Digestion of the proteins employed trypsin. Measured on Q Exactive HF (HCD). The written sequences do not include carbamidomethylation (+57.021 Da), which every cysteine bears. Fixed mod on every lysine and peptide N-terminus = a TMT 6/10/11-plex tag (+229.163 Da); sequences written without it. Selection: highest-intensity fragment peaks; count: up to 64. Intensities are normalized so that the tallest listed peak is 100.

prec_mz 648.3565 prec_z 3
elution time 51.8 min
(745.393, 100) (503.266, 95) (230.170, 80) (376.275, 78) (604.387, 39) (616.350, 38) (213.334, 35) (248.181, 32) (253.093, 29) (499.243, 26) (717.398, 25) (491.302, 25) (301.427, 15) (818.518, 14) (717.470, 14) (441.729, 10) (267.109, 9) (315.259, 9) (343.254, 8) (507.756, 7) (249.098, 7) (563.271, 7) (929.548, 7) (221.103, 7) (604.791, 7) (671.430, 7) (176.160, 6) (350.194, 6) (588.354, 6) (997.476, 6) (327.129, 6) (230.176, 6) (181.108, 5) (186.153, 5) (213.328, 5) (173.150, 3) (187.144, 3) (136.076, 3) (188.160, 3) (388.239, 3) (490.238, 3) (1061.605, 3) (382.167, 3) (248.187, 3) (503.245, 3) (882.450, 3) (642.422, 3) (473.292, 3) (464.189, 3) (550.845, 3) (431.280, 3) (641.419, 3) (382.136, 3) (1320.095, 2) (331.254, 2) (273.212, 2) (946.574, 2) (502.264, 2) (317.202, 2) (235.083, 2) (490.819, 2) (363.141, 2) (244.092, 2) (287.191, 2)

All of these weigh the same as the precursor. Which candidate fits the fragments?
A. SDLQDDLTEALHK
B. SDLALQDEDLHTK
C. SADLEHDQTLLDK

The answer is C.

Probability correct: 0.99
Peak labels: [(745.393, "b5"), (503.266, "b3"), (230.170, "intact tag"), (376.275, "y1"), (604.387, "y3"), (616.350, "b4"), (253.093, "int(HD)"), (499.243, "b7^2+"), (717.398, "a5"), (491.302, "y2"), (818.518, "y5"), (717.470, "y4"), (441.729, "b6^2+"), (267.109, "int(EH)"), (249.098, "int(EH-H2O)"), (563.271, "b8^2+"), (929.548, "y6-NH3"), (604.791, "b9-H2O^2+"), (588.354, "a4"), (997.476, "b7"), (388.239, "b2"), (490.238, "b7-H2O^2+"), (1061.605, "y7"), (882.450, "b6"), (473.292, "y2-H2O"), (382.136, "int(EHD)"), (946.574, "y6"), (317.202, "b1"), (244.092, "int(DQ)")]